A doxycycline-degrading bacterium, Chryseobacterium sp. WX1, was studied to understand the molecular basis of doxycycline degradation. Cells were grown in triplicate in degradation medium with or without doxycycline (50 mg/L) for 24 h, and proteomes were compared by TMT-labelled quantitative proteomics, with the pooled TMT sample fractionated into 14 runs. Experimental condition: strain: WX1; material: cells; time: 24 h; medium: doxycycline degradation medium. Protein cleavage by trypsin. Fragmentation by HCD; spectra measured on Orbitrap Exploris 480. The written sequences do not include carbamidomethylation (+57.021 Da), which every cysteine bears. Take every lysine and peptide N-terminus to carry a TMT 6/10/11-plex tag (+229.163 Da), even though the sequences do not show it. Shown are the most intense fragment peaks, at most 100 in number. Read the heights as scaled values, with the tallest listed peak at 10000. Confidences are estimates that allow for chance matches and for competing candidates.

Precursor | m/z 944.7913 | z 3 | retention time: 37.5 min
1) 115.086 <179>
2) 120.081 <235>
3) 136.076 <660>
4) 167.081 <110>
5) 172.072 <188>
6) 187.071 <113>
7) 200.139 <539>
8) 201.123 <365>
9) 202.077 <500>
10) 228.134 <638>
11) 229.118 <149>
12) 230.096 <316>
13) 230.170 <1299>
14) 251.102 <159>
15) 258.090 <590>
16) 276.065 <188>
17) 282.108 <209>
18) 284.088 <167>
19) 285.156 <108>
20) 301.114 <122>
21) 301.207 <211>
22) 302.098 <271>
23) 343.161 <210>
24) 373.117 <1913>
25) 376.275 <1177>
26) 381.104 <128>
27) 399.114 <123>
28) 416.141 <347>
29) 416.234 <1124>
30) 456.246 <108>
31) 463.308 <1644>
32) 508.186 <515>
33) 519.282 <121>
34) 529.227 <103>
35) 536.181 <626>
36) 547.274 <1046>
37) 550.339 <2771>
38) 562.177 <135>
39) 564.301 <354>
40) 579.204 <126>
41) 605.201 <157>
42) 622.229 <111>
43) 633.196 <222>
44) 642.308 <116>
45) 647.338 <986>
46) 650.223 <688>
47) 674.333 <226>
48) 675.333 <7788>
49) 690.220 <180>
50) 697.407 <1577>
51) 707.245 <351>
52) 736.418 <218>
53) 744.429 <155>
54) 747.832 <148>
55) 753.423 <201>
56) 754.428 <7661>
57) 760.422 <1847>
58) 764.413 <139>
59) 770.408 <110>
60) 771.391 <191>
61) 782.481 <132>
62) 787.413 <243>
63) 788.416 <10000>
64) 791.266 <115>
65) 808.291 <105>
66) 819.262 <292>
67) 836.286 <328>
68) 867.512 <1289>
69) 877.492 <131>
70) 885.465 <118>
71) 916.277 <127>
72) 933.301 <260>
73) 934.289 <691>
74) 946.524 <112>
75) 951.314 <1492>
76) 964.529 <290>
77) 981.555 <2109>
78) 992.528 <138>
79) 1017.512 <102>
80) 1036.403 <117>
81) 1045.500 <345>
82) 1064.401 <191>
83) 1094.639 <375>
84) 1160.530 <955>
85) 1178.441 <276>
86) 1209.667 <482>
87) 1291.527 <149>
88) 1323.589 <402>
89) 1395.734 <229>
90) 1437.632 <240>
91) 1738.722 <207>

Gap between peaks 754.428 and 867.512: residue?
Measured gap 113.084 versus residue mass 113.084: a match to leucine or isoleucine (L/I).

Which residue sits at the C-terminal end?
Lysine, written K.

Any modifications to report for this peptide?
Nope.

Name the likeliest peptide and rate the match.
1. ADMQIPCDYNGEDINIGFSSK: confident

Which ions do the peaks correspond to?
{"376.275": "y1 +K", "463.308": "y2 +S", "550.339": "y3 +S", "697.407": "y4 +F", "754.428": "y5 +G", "867.512": "y6 +I", "981.555": "y7 +N", "1094.639": "y8 +I", "1209.667": "y9 +D", "1395.734": "y11 +GE", "301.207": "b1 +A", "416.234": "b2 +D", "547.274": "b3 +M", "675.333": "b4 +Q", "788.416": "b5 +I", "885.465": "b6 +P", "1045.500": "b7 +C", "1160.530": "b8 +D", "1323.589": "b9 +Y", "1437.632": "b10 +N", "1738.722": "b13 +GED", "736.418": "y5-H2O", "964.529": "y7-NH3", "770.408": "b5-H2O", "771.391": "b5-NH3", "519.282": "a3", "647.338": "a4", "760.422": "a5", "172.072": "int. NG", "187.071": "int. GE", "200.139": "int. IN-CO", "201.123": "int. DI-CO", "228.134": "int. IN", "229.118": "int. DI", "230.096": "int. PC-CO", "258.090": "int. PC", "276.065": "int. CD", "284.088": "int. GED-H2O", "285.156": "int. NIG", "301.114": "int. NGE", "302.098": "int. GED", "343.161": "int. DIN", "373.117": "int. PCD", "416.141": "int. NGED", "456.246": "int. DINI", "536.181": "int. PCDY", "650.223": "int. PCDYN", "707.245": "int. PCDYNG", "120.081": "F immonium", "136.076": "Y immonium", "230.170": "tag ion"}

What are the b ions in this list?
b1, b2, b3, b4, b5, b6, b7, b8, b9, b10 and b13.

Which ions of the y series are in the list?
y1, y2, y3, y4, y5, y6, y7, y8, y9 and y11.